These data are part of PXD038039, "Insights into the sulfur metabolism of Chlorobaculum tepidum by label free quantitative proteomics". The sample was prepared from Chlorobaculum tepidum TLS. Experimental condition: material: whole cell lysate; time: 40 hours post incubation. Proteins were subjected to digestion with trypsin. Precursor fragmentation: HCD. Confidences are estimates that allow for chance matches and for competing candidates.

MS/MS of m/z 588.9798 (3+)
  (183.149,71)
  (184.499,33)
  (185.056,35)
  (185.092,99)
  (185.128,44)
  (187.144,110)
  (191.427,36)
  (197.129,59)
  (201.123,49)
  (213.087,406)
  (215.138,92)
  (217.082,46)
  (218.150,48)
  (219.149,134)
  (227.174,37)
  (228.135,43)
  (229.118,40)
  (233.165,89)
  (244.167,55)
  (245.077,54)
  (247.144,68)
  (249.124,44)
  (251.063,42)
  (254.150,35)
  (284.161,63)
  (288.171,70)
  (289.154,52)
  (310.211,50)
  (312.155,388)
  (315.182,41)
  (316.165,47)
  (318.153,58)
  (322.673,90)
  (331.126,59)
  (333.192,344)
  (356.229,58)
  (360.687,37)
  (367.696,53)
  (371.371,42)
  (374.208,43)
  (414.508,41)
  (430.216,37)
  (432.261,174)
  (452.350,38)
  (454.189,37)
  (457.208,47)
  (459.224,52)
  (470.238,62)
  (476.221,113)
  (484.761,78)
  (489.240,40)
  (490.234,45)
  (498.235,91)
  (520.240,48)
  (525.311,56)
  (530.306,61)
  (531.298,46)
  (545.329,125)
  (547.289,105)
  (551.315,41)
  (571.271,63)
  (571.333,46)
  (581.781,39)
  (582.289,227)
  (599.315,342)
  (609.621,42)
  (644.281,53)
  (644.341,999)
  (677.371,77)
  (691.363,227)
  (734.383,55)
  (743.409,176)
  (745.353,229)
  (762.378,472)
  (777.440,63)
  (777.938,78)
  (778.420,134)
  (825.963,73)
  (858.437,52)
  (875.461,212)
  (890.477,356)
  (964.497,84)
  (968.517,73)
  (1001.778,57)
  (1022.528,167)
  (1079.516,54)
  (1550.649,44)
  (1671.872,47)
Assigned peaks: y5 = 644.341; b6 = 762.378; PD internal = 213.087; VPD internal = 312.155; y7 = 890.477; y2 = 333.192; b5 = 599.315; b6-NH3 = 745.353; b5-NH3 = 582.289; b7 = 875.461; y6 = 743.409; y3 = 432.261; b8 = 1022.528; FV-CO internal = 219.149; y4 = 547.289; PD-CO internal = 185.092; PDVW internal = 498.235; y5(2+) = 322.673; FV internal = 247.144; VP internal = 197.129; b3 = 356.229; a6 = 734.383; FVPD internal = 459.224; b7-NH3 = 858.437; IENY internal = 520.240; y2-NH3 = 316.165; NI internal = 228.135; y2-H2O = 315.182
Best hit: KNIENYLFVPDVWK (firm)
Modifications: none
Elemental formula: C85H125N19O22
Monoisotopic mass: 1763.9247 Da
Bonds covered: 9 of 13
Order not shown by the fragments: K1-I3, E4-N5, W13-K14